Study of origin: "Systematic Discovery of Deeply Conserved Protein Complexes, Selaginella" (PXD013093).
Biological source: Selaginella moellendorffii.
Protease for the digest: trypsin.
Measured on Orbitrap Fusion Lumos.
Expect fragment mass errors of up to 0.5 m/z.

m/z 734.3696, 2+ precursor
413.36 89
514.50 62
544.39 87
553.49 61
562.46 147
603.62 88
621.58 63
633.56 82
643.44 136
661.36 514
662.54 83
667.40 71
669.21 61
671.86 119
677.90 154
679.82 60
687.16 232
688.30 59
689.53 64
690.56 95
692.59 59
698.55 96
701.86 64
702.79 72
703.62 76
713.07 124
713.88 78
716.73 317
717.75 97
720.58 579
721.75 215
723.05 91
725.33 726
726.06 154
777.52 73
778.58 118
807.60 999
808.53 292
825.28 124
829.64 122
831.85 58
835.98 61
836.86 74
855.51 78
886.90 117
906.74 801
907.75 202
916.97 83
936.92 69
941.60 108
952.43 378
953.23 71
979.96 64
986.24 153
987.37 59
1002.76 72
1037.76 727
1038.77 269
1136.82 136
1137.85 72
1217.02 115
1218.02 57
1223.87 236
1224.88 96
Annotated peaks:
ion	m/z
b4-H2O+	413.36
b5-H2O+	544.39
b5+	562.46
y11-H2O++	603.62
a6+	633.56
b6-H2O+	643.44
y6-NH3+	703.62
y6+	720.58
y6+ isotope	721.75
p-H2O++	725.33
y7+	807.60
y7+ isotope	808.53
y8+	906.74
y8+ isotope	907.75
y9+	1037.76
y9+ isotope	1038.77
y10+	1136.82
y10+ isotope	1137.85
y11+	1223.87
y11+ isotope	1224.88
Top candidate: FPSVMVSPGEVYR (confidence 0.99)
Elemental formula: C67H102N16O19S | Theoretical neutral mass: 1466.7228 Da | Intensity explained: 55% | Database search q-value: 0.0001